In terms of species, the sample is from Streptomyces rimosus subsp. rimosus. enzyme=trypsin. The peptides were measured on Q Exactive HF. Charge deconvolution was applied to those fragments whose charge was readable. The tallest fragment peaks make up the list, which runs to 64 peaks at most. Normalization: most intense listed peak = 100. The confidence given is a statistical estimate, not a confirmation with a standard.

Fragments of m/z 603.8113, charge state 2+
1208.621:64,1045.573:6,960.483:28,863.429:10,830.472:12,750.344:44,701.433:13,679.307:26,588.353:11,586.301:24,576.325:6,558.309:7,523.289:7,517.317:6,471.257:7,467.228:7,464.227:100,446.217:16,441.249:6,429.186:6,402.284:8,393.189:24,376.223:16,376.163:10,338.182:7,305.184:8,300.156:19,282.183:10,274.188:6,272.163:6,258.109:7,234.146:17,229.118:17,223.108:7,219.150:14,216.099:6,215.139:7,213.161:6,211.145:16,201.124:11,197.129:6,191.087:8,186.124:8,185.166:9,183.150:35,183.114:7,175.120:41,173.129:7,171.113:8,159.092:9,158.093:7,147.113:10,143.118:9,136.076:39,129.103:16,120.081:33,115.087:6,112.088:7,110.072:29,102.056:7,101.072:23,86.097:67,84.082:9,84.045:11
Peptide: FVPIAPDEYR [very strong, 99%]
Mods: none
Theoretical neutral mass: 1205.6081 Da
Matched intensity: 35%
Bond coverage: 7 of 9
Protein match: Pyruvate dehydrogenase E1 component (aceE1, A0ABY3Z6V9)
Measured neutral mass: 1205.608 Da
Annotation:
84.045	imm E-H2O
86.097	imm L/I
102.056	imm E
112.088	imm R-NH3
120.081	imm F
136.076	imm Y
158.093	y1-NH3+
175.120	y1+
219.150	a2+
282.183	internal PIA
338.182	y2+
467.228	y3+
679.307	y5+
750.344	y6+
863.429	y7+
960.483	y8+